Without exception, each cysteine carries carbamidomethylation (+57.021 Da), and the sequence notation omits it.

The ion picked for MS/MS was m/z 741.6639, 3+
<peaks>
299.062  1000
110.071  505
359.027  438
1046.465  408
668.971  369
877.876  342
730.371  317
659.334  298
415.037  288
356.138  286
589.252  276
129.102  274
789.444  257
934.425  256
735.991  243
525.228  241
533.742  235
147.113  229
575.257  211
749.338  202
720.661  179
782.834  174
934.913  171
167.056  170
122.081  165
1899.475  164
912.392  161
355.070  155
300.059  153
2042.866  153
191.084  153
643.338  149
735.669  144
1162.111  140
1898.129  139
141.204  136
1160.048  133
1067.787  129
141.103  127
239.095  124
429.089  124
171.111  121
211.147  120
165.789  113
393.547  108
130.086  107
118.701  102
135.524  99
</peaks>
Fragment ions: y1 at 147.113; y7 at 659.334; y8 at 730.371; y11 at 1046.465; y15++ at 749.338; y18++ at 877.876; y19++ at 934.425; y20+++ at 668.971; b3 at 356.138; b9 at 912.392; b10++ at 525.228; b11++ at 589.252; b15++ at 782.834; y1-H2O at 129.102; y1-NH3 at 130.086; a2 at 191.084; prec-H2O+++ at 735.669; prec-NH3+++ at 735.991; imm. H at 110.071
Potential peptides:
- M[Oxidation]AHIAAN[Deamidated]GEHQSNDAPESAGAK [moderate, 75%]
- MAH[Oxidation]IAAN[Deamidated]GEHQSNDAPESAGAK [very weak, 10%]
Positional isomers that this scan does not fully resolve.

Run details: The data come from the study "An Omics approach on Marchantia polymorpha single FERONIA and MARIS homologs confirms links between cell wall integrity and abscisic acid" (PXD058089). organism=Marchantia polymorpha. The sample: run type: fraction series; material: thallus with rhizoids; pooled conditions: Tak-1, Tak-2, Mpfer-1, Mpmri-1; extract: strong cation exchange fractionation; fraction: SCX fraction 6. Peptides were generated by digestion with trypsin. Note that the data were acquired on Q Exactive Plus with HCD fragmentation.